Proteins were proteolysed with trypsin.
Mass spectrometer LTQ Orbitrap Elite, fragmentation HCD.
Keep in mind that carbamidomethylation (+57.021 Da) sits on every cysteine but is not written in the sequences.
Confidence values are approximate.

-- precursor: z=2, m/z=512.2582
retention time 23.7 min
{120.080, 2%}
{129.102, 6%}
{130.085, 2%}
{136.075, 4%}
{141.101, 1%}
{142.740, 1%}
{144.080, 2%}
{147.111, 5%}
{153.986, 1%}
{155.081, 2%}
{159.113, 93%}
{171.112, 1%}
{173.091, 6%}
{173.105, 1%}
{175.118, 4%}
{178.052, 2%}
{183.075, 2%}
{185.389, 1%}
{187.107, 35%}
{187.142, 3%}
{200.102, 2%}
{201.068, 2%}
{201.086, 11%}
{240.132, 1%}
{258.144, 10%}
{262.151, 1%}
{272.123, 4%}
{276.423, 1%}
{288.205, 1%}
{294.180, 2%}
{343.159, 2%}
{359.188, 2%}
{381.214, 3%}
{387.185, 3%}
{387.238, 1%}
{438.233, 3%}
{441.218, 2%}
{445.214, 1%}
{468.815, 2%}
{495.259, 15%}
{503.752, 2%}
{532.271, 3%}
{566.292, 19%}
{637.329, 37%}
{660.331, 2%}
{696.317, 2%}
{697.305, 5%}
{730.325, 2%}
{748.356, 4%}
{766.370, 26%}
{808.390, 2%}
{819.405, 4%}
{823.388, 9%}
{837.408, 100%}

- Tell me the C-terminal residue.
  Residue: lysine (K).

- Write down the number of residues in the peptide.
  Residues: 11.

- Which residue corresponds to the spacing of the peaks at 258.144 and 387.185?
  The spacing of 129.041 matches glutamate (E), whose residue mass is 129.043.

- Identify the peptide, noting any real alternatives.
  #1 SVAEAAGGSFK - 99%

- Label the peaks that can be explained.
  147.11  y1
294.18  y2
381.21  y3
438.23  y4
495.26  y5
566.29  y6
637.33  y7
766.37  y8
837.41  y9
187.11  b2
258.14  b3
387.19  b4
129.10  y1-H2O
130.09  y1-NH3
748.36  y8-H2O
819.41  y9-H2O
240.13  b3-H2O
159.11  a2
171.11  internal VA
173.09  internal AE-CO
183.08  internal AE-H2O
200.10  internal AAG
201.09  internal AE
272.12  internal AEA
343.16  internal AEAA
120.08  Imm-F

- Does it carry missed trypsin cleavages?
  Missed cleavages: none.

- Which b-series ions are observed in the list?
  b2, b3 and b4.